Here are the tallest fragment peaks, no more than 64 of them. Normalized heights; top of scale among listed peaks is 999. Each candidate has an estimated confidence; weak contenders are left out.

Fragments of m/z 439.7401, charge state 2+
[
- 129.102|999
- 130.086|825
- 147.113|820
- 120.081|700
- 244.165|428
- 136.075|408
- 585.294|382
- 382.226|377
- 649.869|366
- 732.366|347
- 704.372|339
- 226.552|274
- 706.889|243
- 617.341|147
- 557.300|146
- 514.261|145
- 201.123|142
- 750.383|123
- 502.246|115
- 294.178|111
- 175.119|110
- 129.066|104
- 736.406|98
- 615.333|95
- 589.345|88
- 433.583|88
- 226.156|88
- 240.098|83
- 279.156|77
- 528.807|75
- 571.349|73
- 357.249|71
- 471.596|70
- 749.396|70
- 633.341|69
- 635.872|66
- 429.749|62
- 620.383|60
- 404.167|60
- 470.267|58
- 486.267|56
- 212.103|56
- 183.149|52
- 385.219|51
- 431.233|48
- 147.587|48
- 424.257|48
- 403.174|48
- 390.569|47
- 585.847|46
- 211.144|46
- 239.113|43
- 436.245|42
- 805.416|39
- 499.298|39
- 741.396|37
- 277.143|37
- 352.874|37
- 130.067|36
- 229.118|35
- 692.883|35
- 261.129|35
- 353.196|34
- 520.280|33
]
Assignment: DLREAFK (prob. 98%)
Modified residues: none
Elemental formula: C39H63N11O12
Calculated mass: 877.4658 Da
Precursor error: -0.1 ppm
Explained intensity: 55%
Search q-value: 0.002
Source protein: Probable butyrate kinase (buk, A0ABX5QPS0)
Residues: 255-261
Neutral mass: 877.466 Da
Peptide ends: one end was not made by the enzyme
Residues the ladder does not order: none
Ions assigned: immonium F (120.081), y1-H2O+ (129.102), y1-NH3+ (130.086), y1+ (147.113), a2+ (201.123), b2+ (229.118), y2+ (294.178), y6++ (382.226), b3+ (385.219), a4+ (486.267), b4+ (514.261), a5+ (557.300), b5+ (585.294), y5-NH3+ (633.341), a6+ (704.372), b6+ (732.366)

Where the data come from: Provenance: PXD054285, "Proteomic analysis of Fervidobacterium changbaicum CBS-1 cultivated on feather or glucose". This sample is of Fervidobacterium changbaicum origin. Experimental condition: strain: CBS-1; genome: CP026721. Proteins were cut into peptides with trypsin. Spectrometer: Orbitrap Exploris 480.